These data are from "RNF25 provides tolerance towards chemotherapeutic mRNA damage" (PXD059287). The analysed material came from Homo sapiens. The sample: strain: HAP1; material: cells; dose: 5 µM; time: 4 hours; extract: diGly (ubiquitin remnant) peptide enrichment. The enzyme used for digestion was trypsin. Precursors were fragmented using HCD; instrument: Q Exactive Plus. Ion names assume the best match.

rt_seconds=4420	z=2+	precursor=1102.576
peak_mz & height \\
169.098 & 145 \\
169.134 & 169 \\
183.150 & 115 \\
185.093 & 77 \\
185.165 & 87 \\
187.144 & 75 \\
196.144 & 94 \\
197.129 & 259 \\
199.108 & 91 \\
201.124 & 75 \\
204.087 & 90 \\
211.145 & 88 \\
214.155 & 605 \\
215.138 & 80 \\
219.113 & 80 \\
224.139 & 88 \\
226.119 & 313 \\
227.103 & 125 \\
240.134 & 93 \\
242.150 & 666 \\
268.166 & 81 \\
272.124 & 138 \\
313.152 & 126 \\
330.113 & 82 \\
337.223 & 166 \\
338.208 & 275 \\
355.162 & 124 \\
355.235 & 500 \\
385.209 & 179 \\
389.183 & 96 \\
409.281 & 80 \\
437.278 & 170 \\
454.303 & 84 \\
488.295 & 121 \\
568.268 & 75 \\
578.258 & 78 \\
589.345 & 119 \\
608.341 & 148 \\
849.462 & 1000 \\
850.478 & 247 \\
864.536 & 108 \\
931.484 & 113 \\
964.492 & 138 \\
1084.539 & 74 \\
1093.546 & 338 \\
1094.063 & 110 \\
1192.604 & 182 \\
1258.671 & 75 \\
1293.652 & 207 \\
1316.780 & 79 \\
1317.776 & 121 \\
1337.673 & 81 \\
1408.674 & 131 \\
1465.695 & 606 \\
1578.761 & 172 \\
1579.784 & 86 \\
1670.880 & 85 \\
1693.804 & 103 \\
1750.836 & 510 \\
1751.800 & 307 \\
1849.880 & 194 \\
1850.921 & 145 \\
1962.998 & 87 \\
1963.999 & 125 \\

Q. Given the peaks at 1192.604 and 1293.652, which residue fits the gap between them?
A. With a residue mass of 101.048, threonine (T) matches the gap of 101.048.

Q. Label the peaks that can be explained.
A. [(488.30, "y4"), (589.35, "y5"), (849.46, "y7"), (964.49, "y8"), (1093.55, "y9"), (1192.60, "y10"), (1293.65, "y11"), (1408.67, "y12"), (1465.70, "y13"), (1578.76, "y14"), (1693.80, "y15"), (1750.84, "y16"), (1849.88, "y17"), (1963.00, "y18"), (242.15, "b2"), (355.24, "b3"), (454.30, "b4"), (224.14, "b2-H2O"), (337.22, "b3-H2O"), (338.21, "b3-NH3"), (437.28, "b4-NH3"), (608.34, "b6-H2O"), (1337.67, "b13-H2O"), (214.16, "a2"), (1094.06, "precursor-NH3(2+)"), (201.12, "int TV"), (272.12, "int VGD"), (385.21, "int LVGD"), (1964.00, "y18 13C")]

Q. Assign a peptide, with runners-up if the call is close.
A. QILVGDIGDTVEDPYTSFVK[+8.0142]
P(correct): 0.90
Other contenders: -

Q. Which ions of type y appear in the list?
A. y4, y5, y7, y8, y9, y10, y11, y12, y13, y14, y15, y16, y17 and y18.

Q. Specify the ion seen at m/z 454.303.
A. m/z 454.303 is identified as b4, representing the first 4 residues (QILV), charge 1+.